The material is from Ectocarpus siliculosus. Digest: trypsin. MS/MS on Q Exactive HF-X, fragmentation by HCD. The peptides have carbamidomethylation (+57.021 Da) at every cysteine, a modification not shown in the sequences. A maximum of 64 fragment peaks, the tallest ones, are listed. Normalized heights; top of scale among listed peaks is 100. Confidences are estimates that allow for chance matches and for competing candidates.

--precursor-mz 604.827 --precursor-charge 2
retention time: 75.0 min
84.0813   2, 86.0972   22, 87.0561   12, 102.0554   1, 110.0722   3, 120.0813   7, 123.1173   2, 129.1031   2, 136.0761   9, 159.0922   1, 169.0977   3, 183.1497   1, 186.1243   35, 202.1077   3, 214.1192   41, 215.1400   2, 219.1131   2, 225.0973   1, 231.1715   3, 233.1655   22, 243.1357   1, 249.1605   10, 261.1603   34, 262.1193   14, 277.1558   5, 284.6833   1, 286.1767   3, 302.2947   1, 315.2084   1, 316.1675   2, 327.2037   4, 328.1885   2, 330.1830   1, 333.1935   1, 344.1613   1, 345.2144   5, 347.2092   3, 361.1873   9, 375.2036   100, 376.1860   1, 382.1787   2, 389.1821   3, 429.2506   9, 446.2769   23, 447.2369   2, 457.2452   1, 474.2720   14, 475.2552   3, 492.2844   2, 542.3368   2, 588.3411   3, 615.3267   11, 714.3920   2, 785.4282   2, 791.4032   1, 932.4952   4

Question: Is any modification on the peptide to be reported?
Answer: No, none to report.

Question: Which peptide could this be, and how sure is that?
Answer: IYFAVPAWGGK
Probability correct: 0.99
Close rivals: n/a

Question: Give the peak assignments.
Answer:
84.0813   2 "imm(K-NH3)", 86.0972   22 "imm(L/I)", 87.0561   12 "none", 102.0554   1 "none", 110.0722   3 "none", 120.0813   7 "imm(F)", 123.1173   2 "none", 129.1031   2 "y1-H2O+", 136.0761   9 "imm(Y)", 159.0922   1 "imm(W)", 169.0977   3 "none", 183.1497   1 "none", 186.1243   35 "y2-H2O+", 202.1077   3 "none", 214.1192   41 "none", 215.1400   2 "none", 219.1131   2 "none", 225.0973   1 "none", 231.1715   3 "none", 233.1655   22 "none", 243.1357   1 "none", 249.1605   10 "a2+", 261.1603   34 "y3+", 262.1193   14 "none", 277.1558   5 "b2+", 284.6833   1 "none", 286.1767   3 "none", 302.2947   1 "none", 315.2084   1 "none", 316.1675   2 "none", 327.2037   4 "none", 328.1885   2 "none", 330.1830   1 "none", 333.1935   1 "none", 344.1613   1 "none", 345.2144   5 "none", 347.2092   3 "none", 361.1873   9 "none", 375.2036   100 "none", 376.1860   1 "none", 382.1787   2 "YFA internal", 389.1821   3 "none", 429.2506   9 "none", 446.2769   23 "none", 447.2369   2 "y4+", 457.2452   1 "none", 474.2720   14 "none", 475.2552   3 "none", 492.2844   2 "none", 542.3368   2 "none", 588.3411   3 "none", 615.3267   11 "y6+", 714.3920   2 "y7+", 785.4282   2 "y8+", 791.4032   1 "none", 932.4952   4 "y9+"

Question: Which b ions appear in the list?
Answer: b2.

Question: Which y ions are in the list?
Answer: y3, y4, y6, y7, y8 and y9.

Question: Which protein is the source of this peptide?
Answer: Uncharacterized protein (Esi_0149_0035, D7FKV4), residues 116 to 126.

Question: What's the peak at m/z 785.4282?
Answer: Peak m/z 785.4282 -> y8+: the last 8 residues (AVPAWGGK), charge 1+.